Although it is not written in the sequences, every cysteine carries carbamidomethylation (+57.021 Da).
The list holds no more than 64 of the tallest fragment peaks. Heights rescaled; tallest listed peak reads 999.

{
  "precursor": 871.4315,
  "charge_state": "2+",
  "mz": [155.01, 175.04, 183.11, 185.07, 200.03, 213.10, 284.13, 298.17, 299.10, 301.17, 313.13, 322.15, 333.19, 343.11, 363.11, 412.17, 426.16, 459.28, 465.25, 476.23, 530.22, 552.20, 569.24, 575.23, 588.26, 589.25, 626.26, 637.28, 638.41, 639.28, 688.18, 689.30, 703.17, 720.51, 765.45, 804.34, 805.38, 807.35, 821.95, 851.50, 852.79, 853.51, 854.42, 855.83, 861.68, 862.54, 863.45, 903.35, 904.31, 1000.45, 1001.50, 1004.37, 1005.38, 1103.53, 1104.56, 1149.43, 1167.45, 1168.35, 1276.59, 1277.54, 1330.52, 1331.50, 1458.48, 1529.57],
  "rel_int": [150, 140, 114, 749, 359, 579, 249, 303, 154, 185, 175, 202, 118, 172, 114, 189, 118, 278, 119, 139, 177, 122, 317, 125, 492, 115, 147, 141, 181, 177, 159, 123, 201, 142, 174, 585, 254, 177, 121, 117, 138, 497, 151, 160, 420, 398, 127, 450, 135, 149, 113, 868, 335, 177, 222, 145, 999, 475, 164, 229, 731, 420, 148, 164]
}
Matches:
* VLAQYYTVTDEHHR[Label:13C(6)15N(4)] - 0.99
Modified residues: a heavy SILAC label on R14; Calculated monoisotopic mass: 1740.8459 Da; Error: +1.5 ppm; Explained intensity: 56%; Bond coverage: 12 of 13; Organism: Homo sapiens; Observed mass: 1740.848 Da
Fragment assignments:
- y1 or a2, 185.07
- b2, 213.10
- b3, 284.13
- y2, 322.15
- b4, 412.17
- y3, 459.28
- b5, 575.23
- y4, 588.26
- y4 iso1, 589.25
- y5, 703.17
- y12(2+), 765.45
- y6, 804.34
- y6 iso1, 805.38
- y13(2+), 821.95
- y7, 903.35
- y7 iso1, 904.31
- y8, 1004.37
- y8 iso1, 1005.38
- y9-18, 1149.43
- y9, 1167.45
- y9 iso1, 1168.35
- y10, 1330.52
- y10 iso1, 1331.50
- y11, 1458.48
- y12, 1529.57

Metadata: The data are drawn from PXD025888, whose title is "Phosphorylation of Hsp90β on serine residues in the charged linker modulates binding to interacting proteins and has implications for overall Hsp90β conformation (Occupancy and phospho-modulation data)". Sample species: Homo sapiens. Spectra were acquired on Orbitrap Fusion. Fragment tolerance: 0.5 m/z.